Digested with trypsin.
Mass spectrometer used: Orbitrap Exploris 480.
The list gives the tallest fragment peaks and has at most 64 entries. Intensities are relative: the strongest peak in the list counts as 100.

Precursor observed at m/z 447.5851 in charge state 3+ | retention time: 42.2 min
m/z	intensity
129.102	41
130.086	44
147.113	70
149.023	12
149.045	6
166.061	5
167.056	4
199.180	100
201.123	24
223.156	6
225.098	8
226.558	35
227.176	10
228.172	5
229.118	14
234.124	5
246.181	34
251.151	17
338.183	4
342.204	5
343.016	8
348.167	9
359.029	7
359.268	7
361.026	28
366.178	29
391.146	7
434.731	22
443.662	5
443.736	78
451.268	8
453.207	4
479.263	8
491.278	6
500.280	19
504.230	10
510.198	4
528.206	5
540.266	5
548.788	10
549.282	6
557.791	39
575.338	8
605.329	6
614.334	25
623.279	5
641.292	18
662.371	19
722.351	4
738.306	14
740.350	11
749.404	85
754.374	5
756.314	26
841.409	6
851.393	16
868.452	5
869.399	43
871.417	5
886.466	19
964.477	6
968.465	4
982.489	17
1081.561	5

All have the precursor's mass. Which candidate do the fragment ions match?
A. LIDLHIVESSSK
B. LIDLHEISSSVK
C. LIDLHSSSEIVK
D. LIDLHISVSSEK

Option C, LIDLHSSSEIVK.

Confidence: almost certain, 99%
Labelled peaks: 199.18 a2; 749.40 y7; 443.74 y8++; 147.11 y1; 130.09 y1-NH3; 129.10 y1-H2O; 557.79 y10++; 246.18 y2; 366.18 DLH internal; 614.33 y11++; 201.12 ID-CO internal; 434.73 y8-H2O++; 662.37 y6; 886.47 y8; 500.28 y9++; 982.49 b9; 251.15 LH internal; 229.12 ID internal; 548.79 y10-H2O++; 227.18 b2; 225.10 HS internal; 575.34 y5; 479.26 IDLH internal; 391.15 SSSE internal; 359.27 y3; 223.16 LH-CO internal; 549.28 y10-NH3++; 964.48 b9-H2O; 605.33 y11-H2O++; 491.28 y9-H2O++; 228.17 y2-H2O; 868.45 y8-H2O; 342.20 b3; 453.21 DLHS internal; 338.18 LHS internal